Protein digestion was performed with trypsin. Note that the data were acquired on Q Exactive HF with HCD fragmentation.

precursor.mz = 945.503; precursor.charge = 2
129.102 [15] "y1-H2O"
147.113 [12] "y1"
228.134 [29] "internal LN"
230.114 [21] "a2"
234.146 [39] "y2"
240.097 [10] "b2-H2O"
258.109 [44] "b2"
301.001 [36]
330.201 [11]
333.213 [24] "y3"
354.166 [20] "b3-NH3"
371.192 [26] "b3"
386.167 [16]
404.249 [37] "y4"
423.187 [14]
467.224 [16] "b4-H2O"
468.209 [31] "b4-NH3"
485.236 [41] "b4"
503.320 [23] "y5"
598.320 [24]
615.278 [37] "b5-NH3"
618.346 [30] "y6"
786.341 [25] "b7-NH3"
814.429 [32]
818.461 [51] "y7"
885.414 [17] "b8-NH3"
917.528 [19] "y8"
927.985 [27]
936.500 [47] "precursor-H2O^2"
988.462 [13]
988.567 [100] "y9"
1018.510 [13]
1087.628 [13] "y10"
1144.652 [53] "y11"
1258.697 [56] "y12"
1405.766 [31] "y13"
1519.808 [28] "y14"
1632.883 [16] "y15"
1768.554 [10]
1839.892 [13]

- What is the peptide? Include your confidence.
  QELNFNGVAVK[Lactyl]DVAVSK [0.90]

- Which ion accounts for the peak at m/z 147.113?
  m/z: 147.113 | Ion: y1 | Description: the last residue (K), charge 1+

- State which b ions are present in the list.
  b2, b3 and b4.

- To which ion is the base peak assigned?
  mz=988.567; ion=y9; description=the last 9 residues (AVKDVAVSK), charge 1+